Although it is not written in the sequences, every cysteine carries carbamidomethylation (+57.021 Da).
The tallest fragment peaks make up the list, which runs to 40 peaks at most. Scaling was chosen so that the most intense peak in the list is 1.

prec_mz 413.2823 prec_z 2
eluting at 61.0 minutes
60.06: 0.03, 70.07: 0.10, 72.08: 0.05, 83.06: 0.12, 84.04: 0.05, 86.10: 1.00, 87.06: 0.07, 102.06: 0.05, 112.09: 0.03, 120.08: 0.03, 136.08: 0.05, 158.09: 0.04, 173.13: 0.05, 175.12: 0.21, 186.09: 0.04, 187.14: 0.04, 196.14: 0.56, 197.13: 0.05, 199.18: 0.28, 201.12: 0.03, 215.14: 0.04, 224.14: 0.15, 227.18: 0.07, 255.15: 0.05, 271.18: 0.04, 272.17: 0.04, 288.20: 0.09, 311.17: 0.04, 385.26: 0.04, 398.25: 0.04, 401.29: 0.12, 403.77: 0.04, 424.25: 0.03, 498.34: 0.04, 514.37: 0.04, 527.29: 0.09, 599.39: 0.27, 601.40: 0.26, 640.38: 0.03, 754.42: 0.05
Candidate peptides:
  LITLLPR	0.90
  LLTLIPR	0.10
These differ only by I and L, which have the same mass.
Molecular formula: C39H72N10O9
Calculated mass: 824.5484 Da
Precursor mass error: +2.0 ppm
Matched intensity: 52%
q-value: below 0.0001
Precursor neutral mass: 824.550 Da
Residues whose order the peaks leave open: none
Assignments for the leading candidate: 86.10 immonium L/I, 199.18 a2, 599.39 y5, 175.12 y1, 70.07 immonium P, 227.18 b2, 255.15 y2-NH3, 197.13 internal-IT-H2O, 215.14 internal-IT, 158.09 y1-NH3, 385.26 y3, 498.34 y4, 272.17 y2, 187.14 internal-IT-CO, 112.09 immonium R-NH3

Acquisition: Sample source (organism): Myxococcus xanthus DK 1622. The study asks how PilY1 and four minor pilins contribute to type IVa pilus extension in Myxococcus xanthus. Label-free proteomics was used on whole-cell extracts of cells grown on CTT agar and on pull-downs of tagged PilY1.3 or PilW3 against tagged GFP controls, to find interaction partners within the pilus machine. Enzyme used for proteolysis: trypsin. Instrument for these spectra: Q Exactive.